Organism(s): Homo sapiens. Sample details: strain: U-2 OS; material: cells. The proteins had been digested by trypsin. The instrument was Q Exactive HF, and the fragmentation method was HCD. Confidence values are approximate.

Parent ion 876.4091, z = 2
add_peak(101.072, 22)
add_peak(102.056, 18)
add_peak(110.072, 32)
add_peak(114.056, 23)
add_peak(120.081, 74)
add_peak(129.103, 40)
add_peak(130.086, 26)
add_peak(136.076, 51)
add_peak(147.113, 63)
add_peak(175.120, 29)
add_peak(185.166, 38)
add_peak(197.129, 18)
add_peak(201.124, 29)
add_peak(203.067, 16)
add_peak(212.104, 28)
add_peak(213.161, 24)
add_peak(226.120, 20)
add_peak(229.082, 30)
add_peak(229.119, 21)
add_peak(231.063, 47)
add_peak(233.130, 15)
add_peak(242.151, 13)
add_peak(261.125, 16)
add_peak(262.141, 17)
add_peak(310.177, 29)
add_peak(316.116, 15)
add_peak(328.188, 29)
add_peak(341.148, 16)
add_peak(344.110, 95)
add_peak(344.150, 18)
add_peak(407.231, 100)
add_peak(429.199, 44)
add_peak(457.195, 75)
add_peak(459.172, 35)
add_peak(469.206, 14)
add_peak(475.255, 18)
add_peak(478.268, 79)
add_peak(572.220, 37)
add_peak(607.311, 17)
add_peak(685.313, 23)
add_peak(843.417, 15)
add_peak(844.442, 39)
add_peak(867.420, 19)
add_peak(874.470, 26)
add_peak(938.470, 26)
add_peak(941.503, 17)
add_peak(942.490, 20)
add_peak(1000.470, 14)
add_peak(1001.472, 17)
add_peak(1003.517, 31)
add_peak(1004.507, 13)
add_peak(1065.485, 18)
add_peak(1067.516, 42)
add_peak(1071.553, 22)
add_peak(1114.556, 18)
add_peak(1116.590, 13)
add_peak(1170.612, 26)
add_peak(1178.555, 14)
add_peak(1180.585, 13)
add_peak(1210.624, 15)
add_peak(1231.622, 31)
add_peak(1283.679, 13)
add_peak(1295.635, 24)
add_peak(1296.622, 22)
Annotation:
102.056	imm(E)
114.056	b1
129.103	y1-18
130.086	y1-17
136.076	imm(Y)
147.113	y1
201.124	internal DI-28
203.067	internal DD-28
229.082	b2
229.119	internal DI
231.063	internal DD
233.130	internal PY-28
261.125	internal PY
310.177	y2
316.116	a3
344.110	b3
344.150	internal DDI
407.231	y3
429.199	a4
457.195	b4
459.172	internal DDID
478.268	y4
572.220	b5
607.311	y5
685.313	b6
867.420	y7
874.470	y8-64
938.470	y8
1003.517	y9-64
1067.516	y9
1180.585	y10
1231.622	y11-64
1295.635	y11
Top hit: (ac)-ADDIDIEAM(ox)LEAPYK
Probability: 0.99
Modifications: acetylation on the N-terminus and oxidation on M9; Molecular formula: C76H118N16O29S; Calculated mass: 1750.7971 Da; Error: +3.7 ppm; Explained intensity: 63%; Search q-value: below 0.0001; From protein: RNA-binding protein 39 (RBM39, Q14498); Position in protein: 2-16; Observed mass: 1750.804 Da; Order not shown by the fragments: M9-L10